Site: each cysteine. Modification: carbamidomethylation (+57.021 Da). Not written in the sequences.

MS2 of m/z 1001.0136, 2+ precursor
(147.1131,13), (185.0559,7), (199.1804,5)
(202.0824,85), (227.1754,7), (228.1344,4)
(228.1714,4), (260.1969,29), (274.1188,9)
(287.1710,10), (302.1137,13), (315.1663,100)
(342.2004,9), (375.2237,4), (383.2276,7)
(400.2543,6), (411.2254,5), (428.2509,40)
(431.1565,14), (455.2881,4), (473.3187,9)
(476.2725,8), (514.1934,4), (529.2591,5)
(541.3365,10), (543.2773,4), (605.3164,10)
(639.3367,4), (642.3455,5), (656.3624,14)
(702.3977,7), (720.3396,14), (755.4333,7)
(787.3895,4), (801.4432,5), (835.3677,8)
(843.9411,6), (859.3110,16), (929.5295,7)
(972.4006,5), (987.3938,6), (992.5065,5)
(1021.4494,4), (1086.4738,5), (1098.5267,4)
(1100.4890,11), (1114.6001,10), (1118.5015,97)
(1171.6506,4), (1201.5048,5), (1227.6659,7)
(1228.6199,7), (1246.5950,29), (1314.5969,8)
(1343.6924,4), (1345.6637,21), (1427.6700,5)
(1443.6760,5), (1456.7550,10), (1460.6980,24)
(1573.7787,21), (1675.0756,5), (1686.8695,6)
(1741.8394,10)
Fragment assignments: y1 = 147.11 | b2-17 = 185.06 | int. II-28 = 199.18 | b2 = 202.08 | int. II = 227.18 | int. NI = 228.13 | int. VK = 228.17 | y2 = 260.20 | a3 = 287.17 | b3 = 315.17 | int. ILD = 342.20 | y3 = 375.22 | a4 = 400.25 | b4-17 = 411.23 | b4 = 428.25 | int. IILD = 455.29 | y4 = 476.27 | int. PWDD = 514.19 | b5 = 541.34 | y5 = 605.32 | b6-17 = 639.34 | b6 = 656.36 | y6 = 720.34 | b7 = 755.43 | y13(2+) = 787.39 | y7 = 835.37 | y14(2+) = 843.94 | parent-17(2+) = 992.51 | y8 = 1021.45 | y9-18 = 1100.49 | y9 = 1118.50 | y10 = 1246.60 | y11 = 1345.66 | y12-17 = 1443.68 | y12 = 1460.70 | y13 = 1573.78 | y14 = 1686.87 | b15 = 1741.84
Candidate sequences:
1. SNIILDVKPWDDETDLK, 99%
PTMs: none; Chemical formula: C89H141N21O31; Source protein: Probable elongation factor 1-delta (eEF1delta, Q9VL18); Position in protein: 171-187; Precursor neutral mass: 2000.013 Da; Residues whose order the peaks leave open: S1-N2
Likely interfering peptide: DWEINDLNAQVNDLRGK (2+), giving b2 = 302.11 | b3 = 431.16 | y4 = 473.32 | y10 = 1114.60 | y13 = 1456.76

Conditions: Organism(s): Drosophila melanogaster. Digestion enzyme: trypsin. The mass spectrometer used was Q Exactive HF, with HCD as the fragmentation method.